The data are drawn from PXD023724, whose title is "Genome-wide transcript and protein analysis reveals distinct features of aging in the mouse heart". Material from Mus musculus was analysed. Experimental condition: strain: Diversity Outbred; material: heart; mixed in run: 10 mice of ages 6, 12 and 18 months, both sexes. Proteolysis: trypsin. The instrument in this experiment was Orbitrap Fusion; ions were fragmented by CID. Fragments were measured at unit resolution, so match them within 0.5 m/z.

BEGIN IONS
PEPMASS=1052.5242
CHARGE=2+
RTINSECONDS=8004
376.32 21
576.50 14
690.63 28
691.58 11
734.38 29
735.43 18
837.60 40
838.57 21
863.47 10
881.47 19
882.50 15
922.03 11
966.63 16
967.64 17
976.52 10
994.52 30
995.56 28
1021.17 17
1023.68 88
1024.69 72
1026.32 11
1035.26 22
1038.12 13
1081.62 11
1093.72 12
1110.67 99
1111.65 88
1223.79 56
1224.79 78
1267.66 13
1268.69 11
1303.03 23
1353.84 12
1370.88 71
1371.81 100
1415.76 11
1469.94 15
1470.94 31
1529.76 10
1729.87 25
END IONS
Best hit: FDGGEEVFLSGEFNSLK(tmt)
Probability correct: 0.99
Mods: a TMT 6/10/11-plex tag on K17
Precursor error: -1.2 ppm
Matched intensity: 66%
Bond coverage: 10 of 16
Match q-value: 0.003
Source protein: 2,4-dienoyl-CoA reductase [(3E)-enoyl-CoA-producing], mitochondrial (Decr1, Q9CQ62)
Residues: 299-315
Observed mass: 2103.034 Da
What each peak is:
- 1110.67: y8
- 1111.65: y8 13C
- 1023.68: y7
- 1024.69: y7 13C
- 1370.88: y10
- 1223.79: y9
- 837.60: y5
- 994.52: b9
- 734.38: b7
- 690.63: y4
- 838.57: y5 13C
- 376.32: y1
- 881.47: b8
- 735.43: b7 13C
- 966.63: y6
- 1469.94: y11
- 576.50: y3
- 1267.66: b12
- 1353.84: y10-NH3
- 1093.72: y8-NH3
- 1268.69: b12 13C
- 1081.62: b10
- 691.58: y4 13C
- 976.52: b9-H2O
- 863.47: b8-H2O